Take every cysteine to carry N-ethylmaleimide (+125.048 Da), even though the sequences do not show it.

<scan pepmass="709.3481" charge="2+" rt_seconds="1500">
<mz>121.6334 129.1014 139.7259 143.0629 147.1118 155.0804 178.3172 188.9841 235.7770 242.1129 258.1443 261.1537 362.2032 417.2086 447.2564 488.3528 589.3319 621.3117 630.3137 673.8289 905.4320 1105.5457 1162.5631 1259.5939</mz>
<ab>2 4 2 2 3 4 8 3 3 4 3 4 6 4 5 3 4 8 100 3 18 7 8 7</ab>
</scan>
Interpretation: ASPGSLSNDQVTNK, probability 0.99
Molecular formula: C57H96N18O24
Mass error: -2.0 ppm
Explained intensity: 82%
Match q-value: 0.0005
Observed mass: 1416.682 Da
Order not shown by the fragments: S5-L6, S7-D9, Q10-V11
Identified fragments: 147.1118 y(1), 261.1537 y(2), 362.2032 y(3), 589.3319 y(5), 905.4320 y(8), 1105.5457 y(10), 1162.5631 y(11), 630.3137 y(12)^2+, 673.8289 y(13)^2+, 129.1014 y(1)-H2O, 621.3117 y(12)-H2O^2+, 155.0804 internal PG, 242.1129 internal SPG, 258.1443 internal GSL

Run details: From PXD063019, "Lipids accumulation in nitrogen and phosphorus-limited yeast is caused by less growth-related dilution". The study's record names Yarrowia lipolytica and Rhodotorula toruloides. Sample conditions: strain: IFO0880; material: cells; method: label-free data-dependent acquisition, Orbitrap Fusion Lumos. Cleaved with trypsin. Fragmentation used: HCD.